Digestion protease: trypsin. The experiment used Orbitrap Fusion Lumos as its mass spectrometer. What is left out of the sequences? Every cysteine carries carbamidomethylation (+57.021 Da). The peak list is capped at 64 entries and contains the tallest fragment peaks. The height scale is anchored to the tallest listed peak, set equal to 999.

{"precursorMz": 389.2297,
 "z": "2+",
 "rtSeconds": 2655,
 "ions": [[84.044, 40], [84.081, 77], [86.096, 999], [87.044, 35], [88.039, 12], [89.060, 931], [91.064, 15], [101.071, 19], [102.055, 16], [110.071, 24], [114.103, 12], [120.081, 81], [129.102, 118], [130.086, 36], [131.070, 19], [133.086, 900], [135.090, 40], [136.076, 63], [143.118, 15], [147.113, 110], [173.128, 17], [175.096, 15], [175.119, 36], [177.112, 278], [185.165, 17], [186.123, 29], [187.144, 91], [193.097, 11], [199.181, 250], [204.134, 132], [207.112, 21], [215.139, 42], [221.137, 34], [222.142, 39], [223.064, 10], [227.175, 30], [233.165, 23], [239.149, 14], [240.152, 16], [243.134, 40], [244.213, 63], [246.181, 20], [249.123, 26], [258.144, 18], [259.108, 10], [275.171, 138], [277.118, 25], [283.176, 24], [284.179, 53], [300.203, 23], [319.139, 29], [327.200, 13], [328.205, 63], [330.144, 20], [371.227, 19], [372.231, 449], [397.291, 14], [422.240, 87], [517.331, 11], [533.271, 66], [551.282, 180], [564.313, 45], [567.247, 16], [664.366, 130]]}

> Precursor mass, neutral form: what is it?
Using (m/z − 1.00728) × 2, the mass is 776.445 Da.

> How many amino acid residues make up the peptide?
The peptide has 7 residues.

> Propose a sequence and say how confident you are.
IIEFAGK
Posterior probability: 0.99

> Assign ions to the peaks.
{"86.096": "immonium L/I", "199.181": "a2", "551.282": "y5", "275.171": "y3", "204.134": "y2", "664.366": "y6", "129.102": "y1-H2O", "147.113": "y1", "422.240": "y4", "120.081": "immonium F", "84.081": "immonium K-NH3", "533.271": "y5-H2O", "84.044": "immonium E-H2O", "130.086": "y1-NH3", "227.175": "b2", "186.123": "y2-H2O", "258.144": "y3-NH3", "102.055": "immonium E"}

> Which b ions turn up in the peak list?
b2.